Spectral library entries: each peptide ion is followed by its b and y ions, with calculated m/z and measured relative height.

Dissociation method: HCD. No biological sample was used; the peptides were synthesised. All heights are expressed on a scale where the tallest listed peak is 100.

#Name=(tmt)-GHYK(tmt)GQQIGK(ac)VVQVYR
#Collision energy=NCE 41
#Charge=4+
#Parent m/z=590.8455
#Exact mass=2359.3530
175.119 (int. 29) (y1)
212.629 (int. 8) (b2(2+))
287.192 (int. 10) (b1)
294.161 (int. 4) (b3(2+))
315.529 (int. 8) (b4(3+))
334.536 (int. 9) (b5(3+))
338.182 (int. 14) (y2)
368.557 (int. 4) (y9(3+))
377.222 (int. 44) (b6(3+))
411.243 (int. 2) (y10(3+))
419.908 (int. 26) (b7(3+))
424.251 (int. 41) (b2)
437.251 (int. 22) (y3)
457.603 (int. 2) (b8(3+))
472.790 (int. 30) (b4(2+))
501.300 (int. 21) (b5(2+))
533.312 (int. 2) (b10(3+))
552.332 (int. 6) (y9(2+))
565.330 (int. 100) (b6(2+))
587.314 (int. 4) (b3)
616.362 (int. 8) (y10(2+))
629.359 (int. 73) (b7(2+))
664.378 (int. 68) (y5)
685.901 (int. 16) (b8(2+))
714.412 (int. 27) (b9(2+))
763.446 (int. 44) (y6)
799.464 (int. 11) (b10(2+))
933.552 (int. 9) (y7)
990.573 (int. 43) (y8)
1103.657 (int. 4) (y9)
END

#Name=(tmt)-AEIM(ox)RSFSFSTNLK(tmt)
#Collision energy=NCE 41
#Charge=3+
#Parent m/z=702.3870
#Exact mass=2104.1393
301.207 (int. 42) (b1)
302.205 (int. 5) (y3(2+))
376.276 (int. 100) (y1)
423.739 (int. 3) (b5(2+))
430.250 (int. 75) (b2)
489.360 (int. 41) (y2)
513.295 (int. 1) (y7(2+))
543.334 (int. 49) (b3)
584.305 (int. 1) (b8(2+))
603.403 (int. 41) (y3)
690.369 (int. 6) (b4)
704.450 (int. 32) (y4)
708.396 (int. 9) (y10(2+))
791.482 (int. 36) (y5)
846.471 (int. 3) (b5)
933.503 (int. 10) (b6)
938.551 (int. 16) (y6)
1025.583 (int. 13) (y7)
1172.651 (int. 10) (y8)
1259.683 (int. 8) (y9)
1314.671 (int. 3) (b9)
1729.878 (int. 9) (b13)
END

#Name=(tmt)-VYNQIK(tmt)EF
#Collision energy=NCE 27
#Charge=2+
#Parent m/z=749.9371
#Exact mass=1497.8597
329.239 (int. 69) (b1)
492.302 (int. 22) (b2)
602.876 (int. 53) (b6(2+))
606.345 (int. 13) (b3)
652.387 (int. 26) (y3)
667.398 (int. 100) (b7(2+))
734.403 (int. 18) (b4)
765.471 (int. 15) (y4)
847.488 (int. 16) (b5)
893.529 (int. 9) (y5)
1007.572 (int. 14) (y6)
1170.636 (int. 36) (y7)
END